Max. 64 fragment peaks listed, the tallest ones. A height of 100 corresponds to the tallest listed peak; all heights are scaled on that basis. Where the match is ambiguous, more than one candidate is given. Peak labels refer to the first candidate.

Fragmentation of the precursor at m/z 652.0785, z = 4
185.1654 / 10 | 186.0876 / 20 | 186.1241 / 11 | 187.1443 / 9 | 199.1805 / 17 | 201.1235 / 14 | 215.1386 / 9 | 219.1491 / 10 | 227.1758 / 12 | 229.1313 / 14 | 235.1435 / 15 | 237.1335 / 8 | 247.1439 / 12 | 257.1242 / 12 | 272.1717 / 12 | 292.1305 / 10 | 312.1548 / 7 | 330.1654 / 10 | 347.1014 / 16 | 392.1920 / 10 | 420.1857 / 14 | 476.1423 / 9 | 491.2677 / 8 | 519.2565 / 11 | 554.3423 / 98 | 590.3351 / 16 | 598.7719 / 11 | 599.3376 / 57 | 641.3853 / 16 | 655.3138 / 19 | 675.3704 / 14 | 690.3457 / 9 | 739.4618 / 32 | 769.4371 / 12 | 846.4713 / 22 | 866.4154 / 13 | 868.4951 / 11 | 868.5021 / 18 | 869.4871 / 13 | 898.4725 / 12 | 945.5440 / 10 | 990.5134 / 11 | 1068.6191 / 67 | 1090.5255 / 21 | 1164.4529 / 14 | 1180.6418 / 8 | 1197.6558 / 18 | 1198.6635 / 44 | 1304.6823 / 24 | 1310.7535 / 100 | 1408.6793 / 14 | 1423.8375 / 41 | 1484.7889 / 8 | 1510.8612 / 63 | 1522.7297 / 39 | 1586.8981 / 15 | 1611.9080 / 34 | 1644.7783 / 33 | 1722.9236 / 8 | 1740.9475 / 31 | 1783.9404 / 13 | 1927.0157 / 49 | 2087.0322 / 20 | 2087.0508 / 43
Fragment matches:
* 1310.7535 = y12
* 554.3423 = y5
* 1068.6191 = y10
* 1510.8612 = y14
* 599.3376 = y11²⁺
* 1927.0157 = y18
* 2087.0508 = y19
* 1423.8375 = y13
* 1611.9080 = y15
* 739.4618 = y7
* 1740.9475 = y16
* 186.0876 = b3
* 1197.6558 = y11
* 868.5021 = y8
* 199.1805 = LI-CO internal
* 590.3351 = y11-H2O²⁺
* 347.1014 = C[Carbamidomethyl]GE internal
* 1164.4529 = b12-H2O
* 420.1857 = b5
* 229.1313 = a4
* 201.1235 = SL internal
* 227.1758 = LI internal
* 272.1717 = y2
* 257.1242 = b4
* 519.2565 = b6
* 186.1241 = GK internal
* 330.1654 = IES internal
* 392.1920 = a5
* 292.1305 = GAY internal
* 476.1423 = C[Carbamidomethyl]GEE internal
* 1180.6418 = y11-NH3
* 1722.9236 = y16-H2O
* 312.1548 = IES-H2O internal
Peptide candidates:
1. GAGAYVC[Carbamidomethyl]GEETSLIESLEGKPGKPR [99%]
Monoisotopic mass: 2604.2854 Da; Backbone bonds with an ion: 16 of 24; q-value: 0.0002; Protein match: NADH dehydrogenase [ubiquinone] flavoprotein 1, mitochondrial (SMACR_07117, A0A8S8ZWM4); Protein positions: 212-236; Observed mass: 2604.285 Da; Order not shown by the fragments: G1-G3, G8-E9, S16-L17, G19-K20, P21-K23, P24-R25

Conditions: The sample comes from Sordaria macrospora. Mycelium grown 3 d in liquid BMM; anti-TagRFP-T immunoprecipitation on Protein G Dynabeads; SDS-PAGE, lanes cut into 4 pieces, tryptic in-gel digestion, C18 StageTips; nanoLC C18 94 min gradient, Q Exactive HF, top10 HCD DDA; MaxQuant LFQ. Sample conditions: material: mycelium; medium: biomalt maize medium (BMM), liquid; time: 3 days growth; extract: anti-TagRFP-T pulldown, in-gel tryptic digest. Protein cleavage by trypsin. Acquisition instrument: Q Exactive HF. Where isotope peaks gave a fragment's charge, it was converted to its singly charged m/z.